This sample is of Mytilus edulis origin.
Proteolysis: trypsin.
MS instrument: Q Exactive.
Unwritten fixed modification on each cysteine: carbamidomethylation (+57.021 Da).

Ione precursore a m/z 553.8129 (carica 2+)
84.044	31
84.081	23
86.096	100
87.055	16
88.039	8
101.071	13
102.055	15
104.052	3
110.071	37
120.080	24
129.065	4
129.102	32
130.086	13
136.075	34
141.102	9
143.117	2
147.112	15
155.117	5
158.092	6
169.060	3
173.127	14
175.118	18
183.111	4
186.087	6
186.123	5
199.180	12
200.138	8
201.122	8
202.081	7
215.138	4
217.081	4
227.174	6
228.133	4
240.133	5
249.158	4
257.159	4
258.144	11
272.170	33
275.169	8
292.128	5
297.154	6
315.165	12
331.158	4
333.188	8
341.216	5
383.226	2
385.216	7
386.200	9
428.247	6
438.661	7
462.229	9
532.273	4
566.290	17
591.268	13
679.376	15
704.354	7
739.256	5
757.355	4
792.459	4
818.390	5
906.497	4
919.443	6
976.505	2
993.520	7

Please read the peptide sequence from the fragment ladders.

For precursor m/z 553.8129 and charge 2+: neutral mass 1105.611 Da.

For the y series, read from the C-terminus and start from water plus a proton (19.018):
y1 147.112: +128.094 = K
y2 275.169: +128.057 = Q
y4 566.290: +291.121 = a gap that may be Q + Y (this step gives no order)
y5 679.376: +113.086 = L/I
y6 792.459: +113.083 = L/I
y7 906.497: +114.038 = N
y8 993.520: +87.023 = S
Taking the last y ion from MH+ leaves 113.10 = L/I

The b ions, taken from the N-terminus, build up from a proton (1.007):
b2 201.122: +200.115 = a gap that may be L/I + S, or T + V (this step gives no order)
b3 315.165: +114.043 = N
b4 428.247: +113.082 = L/I

The steps fix LSNLL<291.121>QK, where a mass stands for residues that they leave open. Leu and Ile weigh the same, so both are written L.

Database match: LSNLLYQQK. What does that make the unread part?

291.121 = YQ (calculated 291.122)
The whole peptide comes to 1105.613 Da, against 1105.611 measured.

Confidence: 99%
Annotated peaks: 147.112 -> y1 | 275.169 -> y2 | 566.290 -> y4 | 679.376 -> y5 | 792.459 -> y6 | 906.497 -> y7 | 993.520 -> y8 | 201.122 -> b2 | 315.165 -> b3 | 428.247 -> b4 | 129.102 -> y1-H2O | 130.086 -> y1-NH3 | 257.159 -> y2-H2O | 258.144 -> y2-NH3 | 385.216 -> y3-H2O | 386.200 -> y3-NH3 | 976.505 -> y8-NH3 | 183.111 -> b2-H2O | 297.154 -> b3-H2O | 173.127 -> a2 | 341.216 -> internal-NLL | 84.044 -> Imm-Q-NH3 | 84.081 -> Imm-K-NH3 | 86.096 -> Imm-L/I | 87.055 -> Imm-N | 101.071 -> Imm-Q | 136.075 -> Imm-Y